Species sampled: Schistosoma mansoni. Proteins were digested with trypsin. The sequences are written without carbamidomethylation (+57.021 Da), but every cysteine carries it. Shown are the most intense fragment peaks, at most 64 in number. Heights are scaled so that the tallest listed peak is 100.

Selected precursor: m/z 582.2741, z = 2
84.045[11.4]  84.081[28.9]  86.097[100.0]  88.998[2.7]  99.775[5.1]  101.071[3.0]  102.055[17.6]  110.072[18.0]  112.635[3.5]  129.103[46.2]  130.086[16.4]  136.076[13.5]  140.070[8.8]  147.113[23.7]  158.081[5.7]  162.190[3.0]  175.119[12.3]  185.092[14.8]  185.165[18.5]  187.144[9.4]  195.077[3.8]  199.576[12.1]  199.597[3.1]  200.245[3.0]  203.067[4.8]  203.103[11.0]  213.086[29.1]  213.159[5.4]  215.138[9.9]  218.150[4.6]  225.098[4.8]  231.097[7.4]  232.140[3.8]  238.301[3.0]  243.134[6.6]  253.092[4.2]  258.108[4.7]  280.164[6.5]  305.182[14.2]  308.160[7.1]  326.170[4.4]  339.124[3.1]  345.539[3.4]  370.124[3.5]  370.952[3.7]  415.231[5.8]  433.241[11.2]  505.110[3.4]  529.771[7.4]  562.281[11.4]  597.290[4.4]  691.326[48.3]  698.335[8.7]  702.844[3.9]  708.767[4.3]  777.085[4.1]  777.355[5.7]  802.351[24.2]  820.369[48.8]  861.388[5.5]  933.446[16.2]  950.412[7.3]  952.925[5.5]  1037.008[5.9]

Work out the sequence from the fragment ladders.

The precursor has m/z 582.2741 and charge 2+, which gives a neutral mass of 1162.534 Da.

y ladder (C-terminus first), start = water + proton (19.018):
y1 147.113: +128.095 = K
y2 218.150: +71.037 = A
y3 305.182: +87.032 = S
y4 433.241: +128.059 = Q
y5 562.281: +129.040 = E
y6 691.326: +129.045 = E
y7 820.369: +129.043 = E
y8 933.446: +113.077 = L/I
What is left from the last y ion to MH+: 230.09 = a gap that could be E + T, or M + V

Combined: [230.09 Da]LEEEQSAK. These steps give only the mass of each gap. I and L are not distinguished.

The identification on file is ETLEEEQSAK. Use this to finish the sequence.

- ET: calculated 230.090, observed 230.09
The whole peptide comes to 1162.535 Da, against 1162.534 measured.

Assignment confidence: 99%
Fragment ions: 84.045 -> imm. E-18, 84.081 -> imm. K-17, 86.097 -> imm. L/I, 101.071 -> imm. Q, 102.055 -> a1, 129.103 -> y1-18, 130.086 -> y1-17, 147.113 -> y1, 187.144 -> int. TL-28, 203.103 -> a2, 213.086 -> b2-18, 215.138 -> int. TL, 218.150 -> y2, 231.097 -> b2, 243.134 -> int. LE, 258.108 -> int. EQ, 305.182 -> y3, 326.170 -> b3-18, 415.231 -> y4-18, 433.241 -> y4, 562.281 -> y5, 691.326 -> y6, 802.351 -> y7-18, 820.369 -> y7, 933.446 -> y8